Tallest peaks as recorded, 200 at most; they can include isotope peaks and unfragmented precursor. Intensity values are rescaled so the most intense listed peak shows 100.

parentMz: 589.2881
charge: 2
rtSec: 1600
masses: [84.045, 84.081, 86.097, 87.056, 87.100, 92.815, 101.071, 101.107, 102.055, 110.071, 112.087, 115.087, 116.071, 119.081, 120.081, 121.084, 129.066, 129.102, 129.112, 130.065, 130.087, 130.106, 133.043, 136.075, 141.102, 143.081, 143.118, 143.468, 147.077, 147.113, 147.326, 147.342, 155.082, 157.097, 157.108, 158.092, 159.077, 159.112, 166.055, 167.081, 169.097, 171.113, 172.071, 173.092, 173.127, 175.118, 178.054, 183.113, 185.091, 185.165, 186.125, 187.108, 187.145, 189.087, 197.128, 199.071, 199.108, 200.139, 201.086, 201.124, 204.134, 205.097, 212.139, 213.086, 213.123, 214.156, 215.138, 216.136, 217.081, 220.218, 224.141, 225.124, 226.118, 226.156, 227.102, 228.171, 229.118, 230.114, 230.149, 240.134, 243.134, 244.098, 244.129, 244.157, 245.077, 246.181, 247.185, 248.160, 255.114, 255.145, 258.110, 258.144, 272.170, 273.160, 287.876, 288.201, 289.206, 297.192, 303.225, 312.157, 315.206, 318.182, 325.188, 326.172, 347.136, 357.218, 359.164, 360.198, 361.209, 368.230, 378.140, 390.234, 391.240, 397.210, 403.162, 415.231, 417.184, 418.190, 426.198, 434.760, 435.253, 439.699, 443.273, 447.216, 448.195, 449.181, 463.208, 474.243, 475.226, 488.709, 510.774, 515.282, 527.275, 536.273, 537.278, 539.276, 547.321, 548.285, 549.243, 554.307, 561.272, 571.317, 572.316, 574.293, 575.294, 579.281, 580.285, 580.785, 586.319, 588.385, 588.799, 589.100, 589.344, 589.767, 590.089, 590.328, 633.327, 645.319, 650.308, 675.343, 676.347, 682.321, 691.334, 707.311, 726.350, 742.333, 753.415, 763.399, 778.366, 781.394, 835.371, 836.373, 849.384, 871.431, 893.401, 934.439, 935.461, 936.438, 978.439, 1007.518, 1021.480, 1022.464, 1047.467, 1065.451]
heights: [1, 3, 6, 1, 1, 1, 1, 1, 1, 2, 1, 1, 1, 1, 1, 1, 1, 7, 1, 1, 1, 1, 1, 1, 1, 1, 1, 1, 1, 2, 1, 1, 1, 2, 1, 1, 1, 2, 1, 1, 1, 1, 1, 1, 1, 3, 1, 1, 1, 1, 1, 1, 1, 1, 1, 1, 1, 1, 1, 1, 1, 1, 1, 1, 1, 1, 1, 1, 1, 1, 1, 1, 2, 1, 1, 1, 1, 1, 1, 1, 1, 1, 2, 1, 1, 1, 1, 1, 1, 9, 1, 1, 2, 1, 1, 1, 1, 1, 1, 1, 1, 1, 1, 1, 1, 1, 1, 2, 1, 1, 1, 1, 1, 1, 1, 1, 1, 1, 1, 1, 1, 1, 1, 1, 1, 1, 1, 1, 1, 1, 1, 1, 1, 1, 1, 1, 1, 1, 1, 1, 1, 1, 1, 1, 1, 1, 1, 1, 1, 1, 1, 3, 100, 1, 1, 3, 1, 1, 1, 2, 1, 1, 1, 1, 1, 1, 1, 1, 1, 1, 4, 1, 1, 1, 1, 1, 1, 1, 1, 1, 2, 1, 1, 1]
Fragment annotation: 175.118 is y1; 360.198 is y3; 475.226 is y4; 574.293 is y5; 675.343 is y6; 835.371 is y7; 418.190 is y7(2+); 934.439 is y8; 1021.480 is y9; 157.097 is b2; 244.129 is b3; 157.108 is y1-H2O; 158.092 is y1-NH3; 226.118 is b3-H2O; 325.188 is b4-H2O; 129.102 is a2; 216.136 is a3; 347.136 is int. SVC[+57.0215]; 84.045 is imm. Q-NH3; 101.071 is imm. Q; 112.087 is imm. R-NH3; 129.112 is imm. R; 133.043 is imm. C(cam); 575.294 is y5 13C; 676.347 is y6 13C; 836.373 is y7 13C
Potential peptides:
* GVSVC[+57.0215]TVDGQR | 99%
Calculated monoisotopic mass: 1176.5557 Da; Mass error: +5.0 ppm; Intensity explained: 15%; Backbone bonds with an ion: 8 of 10; From protein: Glutaminase kidney isoform, mitochondrial (GLS, O94925); Protein positions: 262-272; Species: Homo sapiens; Precursor neutral mass: 1176.562 Da; Cleavage: one end was not made by the enzyme

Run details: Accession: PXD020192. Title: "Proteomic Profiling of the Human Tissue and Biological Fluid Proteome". Species of origin: Homo sapiens. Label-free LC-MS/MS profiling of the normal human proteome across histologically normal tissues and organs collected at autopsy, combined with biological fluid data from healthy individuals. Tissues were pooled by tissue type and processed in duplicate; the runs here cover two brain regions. Sample conditions: material: frontal cortex; clinical group: normal. The sample was digested using trypsin. Measured on Q Exactive HF (HCD).